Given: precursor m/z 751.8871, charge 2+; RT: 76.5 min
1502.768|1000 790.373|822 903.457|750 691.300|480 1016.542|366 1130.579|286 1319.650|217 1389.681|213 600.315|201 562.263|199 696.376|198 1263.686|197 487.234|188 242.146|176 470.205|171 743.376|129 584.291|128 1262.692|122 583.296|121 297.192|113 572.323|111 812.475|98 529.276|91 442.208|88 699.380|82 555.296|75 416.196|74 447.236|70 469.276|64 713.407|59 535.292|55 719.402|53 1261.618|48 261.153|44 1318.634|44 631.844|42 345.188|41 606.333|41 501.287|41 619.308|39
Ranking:
* LAGMNLLVEDWGGK - 0.99
Molecular formula: C67H107N17O20S
Intensity explained: 80%
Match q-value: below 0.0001
Source protein: Translation initiation factor IF-2 (infB, A5FJF9)
Location: 580-593
Organism: Flavobacterium johnsoniae
Residues whose order the peaks leave open: G12-K14
Matched peaks: 242.146 (b(3)) | 261.153 (y(3)) | 416.196 (int. GMNL) | 447.236 (y(4)) | 470.205 (b(5)-NH3) | 487.234 (b(5)) | 562.263 (y(5)) | 572.323 (a(6)) | 583.296 (b(6)-NH3) | 600.315 (b(6)) | 691.300 (y(6)) | 696.376 (b(7)-NH3) | 713.407 (b(7)) | 743.376 (precursor-NH3^2+) | 790.373 (y(7)) | 812.475 (b(8)) | 903.457 (y(8)) | 1016.542 (y(9)) | 1130.579 (y(10)) | 1261.618 (y(11)) | 1318.634 (y(12)) | 1389.681 (y(13)) | 1502.768 (precursor)

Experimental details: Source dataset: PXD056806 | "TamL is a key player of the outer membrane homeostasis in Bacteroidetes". Derived from Flavobacterium johnsoniae. Experimental condition: medium: CYE medium. Peptides were produced with trypsin as the protease. The data come from timsTOF Pro.